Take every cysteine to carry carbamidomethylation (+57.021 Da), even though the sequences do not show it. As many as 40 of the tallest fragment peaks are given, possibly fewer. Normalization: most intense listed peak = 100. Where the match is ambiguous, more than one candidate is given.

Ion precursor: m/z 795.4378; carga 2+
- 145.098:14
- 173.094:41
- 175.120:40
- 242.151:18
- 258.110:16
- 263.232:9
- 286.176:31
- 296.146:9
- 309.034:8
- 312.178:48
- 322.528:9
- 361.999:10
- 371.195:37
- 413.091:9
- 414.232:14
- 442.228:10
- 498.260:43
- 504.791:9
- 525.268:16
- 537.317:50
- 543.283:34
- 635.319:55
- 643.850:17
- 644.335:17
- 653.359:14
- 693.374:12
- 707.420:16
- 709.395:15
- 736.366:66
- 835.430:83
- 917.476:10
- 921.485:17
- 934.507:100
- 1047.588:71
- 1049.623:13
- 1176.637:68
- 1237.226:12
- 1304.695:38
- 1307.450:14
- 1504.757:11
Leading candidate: TAIQEIVVTHWHR (confidence 99%)
Error: +8.6 ppm
Share of listed intensity explained: 79%
Bond coverage: 11 of 12
Taxon: Homo sapiens
Measured neutral mass: 1588.861 Da
Residues the ladder does not order: T1-A2
Identified fragments: 934.507 = y7+; 835.430 = y6+; 1047.588 = y8+; 1176.637 = y9+; 736.366 = y5+; 635.319 = y4+; 312.178 = y2+; 498.260 = y3+; 173.094 = b2+; 175.120 = y1+; 1304.695 = y10+; 371.195 = internal IQE; 543.283 = b5+; 286.176 = b3+; 242.151 = internal IQ; 643.850 = y10-H2O++; 644.335 = y10-NH3++; 525.268 = b5-H2O+; 258.110 = internal QE; 709.395 = y11++; 414.232 = b4+; 145.098 = a2+; 917.476 = y7-NH3+

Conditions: The sample was sourced from Homo sapiens. Precursors were fragmented using HCD.